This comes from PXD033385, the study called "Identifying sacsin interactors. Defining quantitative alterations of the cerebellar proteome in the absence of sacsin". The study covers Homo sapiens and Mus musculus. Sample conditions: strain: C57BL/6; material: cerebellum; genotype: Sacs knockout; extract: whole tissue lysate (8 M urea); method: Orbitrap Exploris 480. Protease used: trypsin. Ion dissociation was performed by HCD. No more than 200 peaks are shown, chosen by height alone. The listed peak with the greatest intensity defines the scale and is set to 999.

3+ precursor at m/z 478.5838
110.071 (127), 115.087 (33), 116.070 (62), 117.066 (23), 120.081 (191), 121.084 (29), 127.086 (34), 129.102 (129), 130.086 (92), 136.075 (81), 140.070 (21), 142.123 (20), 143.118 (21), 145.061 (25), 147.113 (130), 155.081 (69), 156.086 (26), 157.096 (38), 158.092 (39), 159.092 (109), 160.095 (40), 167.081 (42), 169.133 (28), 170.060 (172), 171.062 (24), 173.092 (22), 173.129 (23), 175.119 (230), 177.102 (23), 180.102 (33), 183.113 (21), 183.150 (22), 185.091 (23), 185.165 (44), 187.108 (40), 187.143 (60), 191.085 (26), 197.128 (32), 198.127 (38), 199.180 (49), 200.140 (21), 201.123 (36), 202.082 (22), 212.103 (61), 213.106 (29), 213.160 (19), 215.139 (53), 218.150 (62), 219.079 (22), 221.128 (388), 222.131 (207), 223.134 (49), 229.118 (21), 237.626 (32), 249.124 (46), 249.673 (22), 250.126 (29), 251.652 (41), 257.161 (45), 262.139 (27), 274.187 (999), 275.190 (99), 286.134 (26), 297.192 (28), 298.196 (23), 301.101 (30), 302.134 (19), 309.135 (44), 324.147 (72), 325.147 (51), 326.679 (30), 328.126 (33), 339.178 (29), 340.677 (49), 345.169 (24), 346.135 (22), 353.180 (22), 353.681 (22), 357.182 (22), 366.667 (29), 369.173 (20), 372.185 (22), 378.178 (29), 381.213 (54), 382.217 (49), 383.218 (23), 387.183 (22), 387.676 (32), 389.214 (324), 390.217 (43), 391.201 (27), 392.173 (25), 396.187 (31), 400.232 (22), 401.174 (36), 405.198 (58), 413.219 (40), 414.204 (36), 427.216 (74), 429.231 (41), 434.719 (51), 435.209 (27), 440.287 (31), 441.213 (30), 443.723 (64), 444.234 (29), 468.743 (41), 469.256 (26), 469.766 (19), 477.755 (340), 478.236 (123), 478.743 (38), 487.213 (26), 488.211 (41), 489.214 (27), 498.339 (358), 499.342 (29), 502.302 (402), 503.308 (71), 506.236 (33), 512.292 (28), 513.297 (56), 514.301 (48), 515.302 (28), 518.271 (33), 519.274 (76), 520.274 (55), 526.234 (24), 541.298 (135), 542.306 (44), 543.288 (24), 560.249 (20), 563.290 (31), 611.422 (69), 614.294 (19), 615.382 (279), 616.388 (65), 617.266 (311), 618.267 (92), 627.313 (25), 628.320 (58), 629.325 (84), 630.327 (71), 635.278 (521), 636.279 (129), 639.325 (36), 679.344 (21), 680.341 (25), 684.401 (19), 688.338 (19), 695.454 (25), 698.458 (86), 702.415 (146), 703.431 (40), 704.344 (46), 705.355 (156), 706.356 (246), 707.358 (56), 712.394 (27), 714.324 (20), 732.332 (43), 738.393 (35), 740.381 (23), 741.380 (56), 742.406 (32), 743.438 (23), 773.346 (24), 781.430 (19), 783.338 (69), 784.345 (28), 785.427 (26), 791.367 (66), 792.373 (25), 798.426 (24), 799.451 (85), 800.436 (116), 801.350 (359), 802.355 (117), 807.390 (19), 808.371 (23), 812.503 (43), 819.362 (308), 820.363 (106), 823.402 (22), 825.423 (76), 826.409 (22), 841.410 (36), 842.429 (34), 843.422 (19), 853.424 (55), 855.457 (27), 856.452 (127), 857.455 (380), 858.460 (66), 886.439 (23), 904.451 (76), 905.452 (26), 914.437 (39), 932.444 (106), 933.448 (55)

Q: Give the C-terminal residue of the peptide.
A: R (arginine).

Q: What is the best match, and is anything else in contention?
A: EARYDPSLLDVR, probability 99%

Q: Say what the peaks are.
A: y2 274.187; b5 635.278; y4 502.302; b7-H2O 801.350; y3 389.214; b5-H2O 617.266; b7 819.362; y5 615.382; y1 175.119; y6 702.415; b5 isotope 636.279; b7-H2O isotope 802.355; b7 isotope 820.363; b8 932.444; y2 isotope 275.190; b5-H2O isotope 618.267; imm. Y 136.075; a8 904.451; y4 isotope 503.308; a7 791.367; y5 isotope 616.388; b8 isotope 933.448; y2-NH3 257.161; b5-H2O²⁺ 309.135; b6 732.332; y3 isotope 390.217; internal-PS-H2O 167.081; y4²⁺ 251.652; internal-SLLD 429.231; y1-NH3 158.092; b8-H2O 914.437; internal-PS-CO 157.096; internal-SL 201.123; internal-ARYD 506.236; b6²⁺ 366.667; b3-H2O 339.178; a8 isotope 905.452; a7 isotope 792.373; internal-PS 185.091; internal-SL-CO 173.129; y3-NH3 372.185; a2 173.092; internal-LD 229.118; internal-SL-H2O 183.113; b6-H2O 714.324; y6-H2O 684.401

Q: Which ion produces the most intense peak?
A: m/z 274.187 = y2; the last 2 residues (VR), charge 1+.

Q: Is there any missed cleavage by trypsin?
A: Missed after R3; count 1.

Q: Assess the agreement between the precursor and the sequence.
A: The calculated m/z equals 478.5843; accordingly, the error equals -1.0 ppm.